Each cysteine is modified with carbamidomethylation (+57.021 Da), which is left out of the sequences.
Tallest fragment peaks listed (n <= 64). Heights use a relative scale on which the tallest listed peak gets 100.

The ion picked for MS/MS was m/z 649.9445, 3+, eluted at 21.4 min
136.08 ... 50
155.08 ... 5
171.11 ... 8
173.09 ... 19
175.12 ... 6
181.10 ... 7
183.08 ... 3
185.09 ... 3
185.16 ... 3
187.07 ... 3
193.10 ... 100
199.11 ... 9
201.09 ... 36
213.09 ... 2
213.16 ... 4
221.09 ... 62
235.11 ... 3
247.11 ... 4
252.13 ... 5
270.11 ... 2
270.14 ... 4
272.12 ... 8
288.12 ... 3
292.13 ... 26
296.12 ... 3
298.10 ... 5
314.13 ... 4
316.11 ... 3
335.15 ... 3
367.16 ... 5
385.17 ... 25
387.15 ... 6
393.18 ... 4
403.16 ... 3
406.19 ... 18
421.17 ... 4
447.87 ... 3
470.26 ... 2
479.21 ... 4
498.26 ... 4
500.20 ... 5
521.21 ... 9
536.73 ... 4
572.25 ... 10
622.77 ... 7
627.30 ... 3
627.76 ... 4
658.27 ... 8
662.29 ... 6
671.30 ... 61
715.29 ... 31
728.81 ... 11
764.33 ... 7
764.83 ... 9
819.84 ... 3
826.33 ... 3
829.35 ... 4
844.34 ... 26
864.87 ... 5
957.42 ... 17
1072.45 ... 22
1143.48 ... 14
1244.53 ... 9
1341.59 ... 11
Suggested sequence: GYAEADPTADIEGHDACR, 0.99
Modified residues: only the fixed ones
Molecular formula: C79H118N24O32S
Calculated monoisotopic mass: 1946.8065 Da
Mass error: +2.7 ppm
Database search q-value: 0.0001
Source protein: Homoserine dehydrogenase (Cthe_1376, A3DF79)
Organism: Acetivibrio thermocellus
Measured neutral mass: 1946.812 Da
Order not shown by the fragments: G1-Y2
Marked peaks:
136.08 ... 50 "Imm-Y"
155.08 ... 5 "internal TA-H2O"
171.11 ... 8 "internal PT-CO"
173.09 ... 19 "internal TA"
175.12 ... 6 "y1"
181.10 ... 7 "internal PT-H2O"
183.08 ... 3 "internal AE-H2O"
185.09 ... 3 "internal DP-CO"
185.16 ... 3 "?"
187.07 ... 3 "internal AD"
193.10 ... 100 "a2"
199.11 ... 9 "internal PT"
201.09 ... 36 "internal AE"
213.09 ... 2 "internal DP"
213.16 ... 4 "?"
221.09 ... 62 "b2"
235.11 ... 3 "internal YA"
247.11 ... 4 "?"
252.13 ... 5 "internal PTA-H2O"
270.11 ... 2 "internal TAD-H2O"
270.14 ... 4 "internal PTA"
272.12 ... 8 "internal AEA"
288.12 ... 3 "internal TAD"
292.13 ... 26 "b3"
296.12 ... 3 "internal DPT-H2O"
298.10 ... 5 "internal EAD-H2O"
314.13 ... 4 "internal DPT"
316.11 ... 3 "internal EAD"
335.15 ... 3 "y2"
367.16 ... 5 "?"
385.17 ... 25 "internal ADPT"
387.15 ... 6 "internal AEAD"
393.18 ... 4 "a4"
403.16 ... 3 "b4-H2O"
406.19 ... 18 "y3"
421.17 ... 4 "b4"
447.87 ... 3 "?"
470.26 ... 2 "?"
479.21 ... 4 "y8++"
498.26 ... 4 "internal PTADI"
500.20 ... 5 "?"
521.21 ... 9 "y4"
536.73 ... 4 "y9++"
572.25 ... 10 "y10++"
622.77 ... 7 "y11++"
627.30 ... 3 "internal PTADIE"
627.76 ... 4 "?"
658.27 ... 8 "y5"
662.29 ... 6 "y12-H2O++"
671.30 ... 61 "y12++"
715.29 ... 31 "y6"
728.81 ... 11 "y13++"
764.33 ... 7 "y14++"
764.83 ... 9 "y14++ 13C"
819.84 ... 3 "y15-H2O++"
826.33 ... 3 "y7-H2O"
829.35 ... 4 "?"
844.34 ... 26 "y7"
864.87 ... 5 "?"
957.42 ... 17 "y8"
1072.45 ... 22 "y9"
1143.48 ... 14 "y10"
1244.53 ... 9 "y11"
1341.59 ... 11 "y12"

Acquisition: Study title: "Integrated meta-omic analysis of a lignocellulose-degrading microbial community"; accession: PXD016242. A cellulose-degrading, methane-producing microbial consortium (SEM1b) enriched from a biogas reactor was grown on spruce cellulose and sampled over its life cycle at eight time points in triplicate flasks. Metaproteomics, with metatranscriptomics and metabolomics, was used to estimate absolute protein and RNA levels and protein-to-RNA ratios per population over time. The digesting enzyme was trypsin. Data were collected with HCD fragmentation on Q Exactive.